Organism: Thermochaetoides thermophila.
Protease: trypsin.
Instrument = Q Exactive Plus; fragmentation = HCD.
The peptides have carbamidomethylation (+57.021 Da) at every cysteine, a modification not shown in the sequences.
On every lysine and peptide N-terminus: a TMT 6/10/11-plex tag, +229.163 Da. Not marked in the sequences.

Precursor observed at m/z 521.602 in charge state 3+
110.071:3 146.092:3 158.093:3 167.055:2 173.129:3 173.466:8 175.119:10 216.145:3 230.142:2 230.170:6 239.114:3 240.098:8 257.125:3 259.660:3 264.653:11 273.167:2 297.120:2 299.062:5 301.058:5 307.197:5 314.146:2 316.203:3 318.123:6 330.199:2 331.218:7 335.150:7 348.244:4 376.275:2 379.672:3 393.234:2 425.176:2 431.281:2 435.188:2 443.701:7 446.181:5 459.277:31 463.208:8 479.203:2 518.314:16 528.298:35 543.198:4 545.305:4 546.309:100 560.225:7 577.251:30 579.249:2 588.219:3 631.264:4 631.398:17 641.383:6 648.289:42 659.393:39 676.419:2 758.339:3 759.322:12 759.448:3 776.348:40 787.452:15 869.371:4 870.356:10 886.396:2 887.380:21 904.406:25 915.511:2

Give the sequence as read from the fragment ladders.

A neutral mass of 1561.784 Da follows from the precursor at m/z 521.602 with charge 3+.

The y ions, taken from the C-terminus, build up from water plus a proton (19.018):
y1 175.119: +156.101 = R
y2 335.150: +160.031 = C(+57.02)
y3 463.208: +128.058 = Q
y4 577.251: +114.043 = N
y5 648.289: +71.038 = A
y6 776.348: +128.059 = Q
y7 904.406: +128.058 = Q
Beyond the last y ion, up to the whole peptide (MH+): 658.39 = a gap that this step does not resolve

Series: b; read from: N-terminus; start: a proton (1.007):
b1 331.218: +330.211 = T with the terminal +229.16
b2 459.277: +128.059 = Q
b3 546.309: +87.032 = S
b4 659.393: +113.084 = L/I
b5 787.452: +128.059 = Q
b6 915.511: +128.059 = Q

Peptide match TQSIQQANQCR; calc. mass 1561.783 Da. The ladders do not distinguish L from I.

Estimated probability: 99%
Fragment annotation: 158.093 -> y_1-NH3 | 175.119 -> y_1 | 230.170 -> whole tag | 257.125 -> QQ internal | 314.146 -> QAN internal | 318.123 -> y_2-NH3 | 331.218 -> b_1 | 335.150 -> y_2 | 431.281 -> a_2 | 446.181 -> y_3-NH3 | 459.277 -> b_2 | 463.208 -> y_3 | 518.314 -> a_3 | 528.298 -> b_3-H2O | 546.309 -> b_3 | 560.225 -> y_4-NH3 | 577.251 -> y_4 | 631.264 -> y_5-NH3 | 631.398 -> a_4 | 641.383 -> b_4-H2O | 648.289 -> y_5 | 659.393 -> b_4 | 759.322 -> y_6-NH3 | 776.348 -> y_6 | 787.452 -> b_5 | 887.380 -> y_7-NH3 | 904.406 -> y_7 | 915.511 -> b_6